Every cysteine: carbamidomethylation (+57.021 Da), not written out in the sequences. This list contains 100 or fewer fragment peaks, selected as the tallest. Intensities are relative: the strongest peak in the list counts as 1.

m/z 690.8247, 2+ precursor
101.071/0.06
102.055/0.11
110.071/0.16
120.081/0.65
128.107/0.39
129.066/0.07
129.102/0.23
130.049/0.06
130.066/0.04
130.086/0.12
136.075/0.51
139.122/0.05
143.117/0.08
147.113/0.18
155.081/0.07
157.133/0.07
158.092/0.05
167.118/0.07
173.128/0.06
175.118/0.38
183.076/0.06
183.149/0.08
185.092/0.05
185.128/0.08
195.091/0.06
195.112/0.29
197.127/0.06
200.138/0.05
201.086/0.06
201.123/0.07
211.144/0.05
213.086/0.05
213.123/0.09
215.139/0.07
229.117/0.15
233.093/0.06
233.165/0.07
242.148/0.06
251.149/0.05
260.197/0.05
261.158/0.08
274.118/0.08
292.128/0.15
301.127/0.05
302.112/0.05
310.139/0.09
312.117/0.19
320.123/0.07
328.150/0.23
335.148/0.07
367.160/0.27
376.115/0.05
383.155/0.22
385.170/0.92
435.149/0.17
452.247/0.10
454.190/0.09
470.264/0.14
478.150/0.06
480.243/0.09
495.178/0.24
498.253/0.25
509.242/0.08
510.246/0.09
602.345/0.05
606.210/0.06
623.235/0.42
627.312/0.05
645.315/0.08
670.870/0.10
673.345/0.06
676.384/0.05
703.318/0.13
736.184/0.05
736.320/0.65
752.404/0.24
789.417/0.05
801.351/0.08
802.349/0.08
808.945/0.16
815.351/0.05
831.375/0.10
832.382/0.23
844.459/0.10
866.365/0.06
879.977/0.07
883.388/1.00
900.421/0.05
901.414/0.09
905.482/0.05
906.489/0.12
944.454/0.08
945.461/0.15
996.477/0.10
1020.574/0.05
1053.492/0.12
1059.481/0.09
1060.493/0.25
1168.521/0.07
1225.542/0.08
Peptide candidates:
  [Acetyl]-LGDGLFLQCCR (0.85)
PTMs: acetylation on the N-terminus | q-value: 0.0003 | Species: Mus musculus | Precursor neutral mass: 1379.635 Da | Residues whose order the peaks leave open: none
Peak labels:
- 175.118: y1
- 335.148: y2
- 495.178: y3
- 623.235: y4
- 736.320: y5
- 883.388: y6
- 996.477: y7
- 1053.492: y8
- 1168.521: y9
- 1225.542: y10
- 213.123: b2
- 328.150: b3
- 385.170: b4
- 498.253: b5
- 645.315: b6
- 158.092: y1-NH3
- 478.150: y3-NH3
- 606.210: y4-NH3
- 866.365: y6-NH3
- 195.112: b2-H2O
- 310.139: b3-H2O
- 367.160: b4-H2O
- 480.243: b5-H2O
- 627.312: b6-H2O
- 128.107: a1
- 185.128: a2
- 233.165: internal LF-CO
- 242.148: internal LQ
- 261.158: internal LF
- 101.071: immonium Q
- 120.081: immonium F

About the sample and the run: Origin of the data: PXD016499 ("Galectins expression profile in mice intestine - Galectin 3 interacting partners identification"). Taxonomy: Mus musculus. Recorded for this sample: strain: C57BL/6; material: jejunum enterocytes. Digestion protease: trypsin. Fragmentation method: HCD.